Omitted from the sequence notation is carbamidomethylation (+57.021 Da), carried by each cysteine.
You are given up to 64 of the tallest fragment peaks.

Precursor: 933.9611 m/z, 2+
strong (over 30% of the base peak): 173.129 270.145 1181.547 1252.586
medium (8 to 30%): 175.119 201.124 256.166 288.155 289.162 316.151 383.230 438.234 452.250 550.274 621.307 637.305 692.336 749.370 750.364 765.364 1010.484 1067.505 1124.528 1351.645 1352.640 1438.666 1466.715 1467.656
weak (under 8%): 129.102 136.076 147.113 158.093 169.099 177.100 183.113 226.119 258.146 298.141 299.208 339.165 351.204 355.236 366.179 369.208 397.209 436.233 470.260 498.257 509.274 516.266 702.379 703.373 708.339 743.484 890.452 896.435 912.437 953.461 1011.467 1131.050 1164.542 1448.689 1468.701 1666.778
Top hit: SISIS[Formyl]VAGGGGGFGAAGGFGGR
Certainty: fairly confident
Next best: SIS[Formyl]ISVAGGGGGFGAAGGFGGR [doubtful]
Too few site-determining ions to place the modification firmly.
Chemical formula: C80H123N25O27
Calculated monoisotopic mass: 1865.9020 Da
Error: +3.0 ppm
Intensity explained: 69%
From protein: Keratin, type II cytoskeletal 2 epidermal (KRT2, P35908)
Fragment assignments (top candidate): 175.12 is y1; 289.16 is y3; 436.23 is y4; 550.27 is y6; 621.31 is y7; 749.37 is y9; 896.44 is y10; 953.46 is y11; 1010.48 is y12; 1067.51 is y13; 1124.53 is y14; 1181.55 is y15; 1252.59 is y16; 1351.65 is y17; 1666.78 is y20; 890.45 is y21++; 201.12 is b2; 288.16 is b3; 516.27 is b5; 158.09 is y1-NH3; 1448.69 is y18-H2O; 183.11 is b2-H2O; 270.15 is b3-H2O; 383.23 is b4-H2O; 498.26 is b5-H2O; 173.13 is a2; 298.14 is internal SIS[Formyl]-H2O; 316.15 is internal SIS[Formyl]; 1352.64 is y17 13C

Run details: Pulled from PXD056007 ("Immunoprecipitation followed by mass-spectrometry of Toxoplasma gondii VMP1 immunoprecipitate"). Species of origin: Toxoplasma gondii RH. Sample conditions: strain: RH TIR1; material: tachyzoites grown in human foreskin fibroblasts; genotype: parental (RHTIR1); treatment: no auxin (IAA); time: 48 h post-infection; extract: anti-HA immunoprecipitate. Proteolytic enzyme: trypsin. Instrument: Q Exactive HF, HCD.